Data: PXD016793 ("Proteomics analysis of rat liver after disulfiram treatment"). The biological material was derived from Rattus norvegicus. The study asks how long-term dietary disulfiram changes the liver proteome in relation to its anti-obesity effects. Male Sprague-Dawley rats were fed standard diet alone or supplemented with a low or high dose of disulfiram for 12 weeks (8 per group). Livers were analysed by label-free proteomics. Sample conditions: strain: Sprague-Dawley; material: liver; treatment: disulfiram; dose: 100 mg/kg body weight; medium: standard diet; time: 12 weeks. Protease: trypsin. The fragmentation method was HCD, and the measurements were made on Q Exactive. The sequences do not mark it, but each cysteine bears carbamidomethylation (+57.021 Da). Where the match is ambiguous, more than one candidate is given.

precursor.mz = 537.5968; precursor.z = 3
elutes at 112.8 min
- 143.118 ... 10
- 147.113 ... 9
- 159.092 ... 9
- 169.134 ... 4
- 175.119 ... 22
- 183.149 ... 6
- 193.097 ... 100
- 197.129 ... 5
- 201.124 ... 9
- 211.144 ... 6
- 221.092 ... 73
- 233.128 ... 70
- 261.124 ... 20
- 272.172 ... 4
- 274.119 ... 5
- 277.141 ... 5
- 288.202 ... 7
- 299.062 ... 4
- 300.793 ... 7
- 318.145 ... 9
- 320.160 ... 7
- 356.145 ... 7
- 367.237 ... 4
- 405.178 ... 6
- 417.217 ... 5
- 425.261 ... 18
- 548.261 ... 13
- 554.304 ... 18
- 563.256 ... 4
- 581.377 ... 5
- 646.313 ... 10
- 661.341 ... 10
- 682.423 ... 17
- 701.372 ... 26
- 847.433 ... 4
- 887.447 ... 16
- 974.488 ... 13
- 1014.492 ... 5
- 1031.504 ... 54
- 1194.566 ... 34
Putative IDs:
1. GYVPYGSWFEHIR	0.99
Formula: C78H103N19O19; Theoretical neutral mass: 1609.7678 Da; Backbone bonds with an ion: 11 of 12; Measured neutral mass: 1609.769 Da; Residues the ladder does not order: G1-Y2
Assignments:
mz,ion
175.119,y1
288.202,y2
425.261,y3
554.304,y4
701.372,y5
887.447,y6
974.488,y7
1031.504,y8
1194.566,y9
646.313,y10++
221.092,b2
320.160,b3
417.217,b4
193.097,a2
169.134,internal VP-CO
197.129,internal VP
233.128,internal PY-CO
261.124,internal PY
274.119,internal SW
318.145,internal PYG
405.178,internal PYGS
159.092,immonium W